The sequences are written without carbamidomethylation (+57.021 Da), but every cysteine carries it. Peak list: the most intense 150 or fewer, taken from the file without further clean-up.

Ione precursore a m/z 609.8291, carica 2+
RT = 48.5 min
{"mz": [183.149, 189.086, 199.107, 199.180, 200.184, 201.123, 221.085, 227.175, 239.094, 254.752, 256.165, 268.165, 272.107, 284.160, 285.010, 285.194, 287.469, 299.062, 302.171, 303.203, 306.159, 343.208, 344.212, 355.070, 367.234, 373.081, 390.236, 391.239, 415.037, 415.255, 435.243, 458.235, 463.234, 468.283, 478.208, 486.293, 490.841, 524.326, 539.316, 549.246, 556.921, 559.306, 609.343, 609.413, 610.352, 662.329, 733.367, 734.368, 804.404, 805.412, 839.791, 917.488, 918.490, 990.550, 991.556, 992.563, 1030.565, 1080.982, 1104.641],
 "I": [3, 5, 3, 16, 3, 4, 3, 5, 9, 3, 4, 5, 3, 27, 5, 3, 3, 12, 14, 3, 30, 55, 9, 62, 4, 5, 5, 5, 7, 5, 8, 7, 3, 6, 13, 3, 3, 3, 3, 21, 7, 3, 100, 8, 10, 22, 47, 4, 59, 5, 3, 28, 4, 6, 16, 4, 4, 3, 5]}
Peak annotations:
- b2, 189.09
- int LL-CO, 199.18
- int LL-CO isotope, 200.18
- int SL, 201.12
- int LL, 227.18
- int LAA, 256.17
- b3-H2O, 284.16
- b3, 302.17
- y2, 306.16
- b4, 415.26
- b5-H2O, 468.28
- y4, 478.21
- b5, 486.29
- b6-H2O, 539.32
- y5, 549.25
- y11++, 559.31
- y6, 662.33
- y7, 733.37
- y7 isotope, 734.37
- y8, 804.40
- y8 isotope, 805.41
- y9, 917.49
- y9 isotope, 918.49
- y10, 1030.57
Call: TSLLAALAGDMR, probability 0.99
Modifications: none; Chemical formula: C51H91N15O17S; Mass error: -0.1 ppm; Source protein: ATP-binding cassette transporter protein YOR1-like protein (CTHT_0062200, G0SE28); Protein positions: 613-624; Organism: Chaetomium thermophilum; Measured neutral mass: 1217.644 Da; Residues whose order the peaks leave open: G9-D10, M11-R12

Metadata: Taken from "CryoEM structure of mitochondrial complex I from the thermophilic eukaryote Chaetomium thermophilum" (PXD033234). The sample derives from Thermochaetoides thermophila. The sample: material: purified mitochondrial complex I. Enzymatic digestion was performed using trypsin. Instrument: Orbitrap Fusion Lumos (fragmentation by HCD).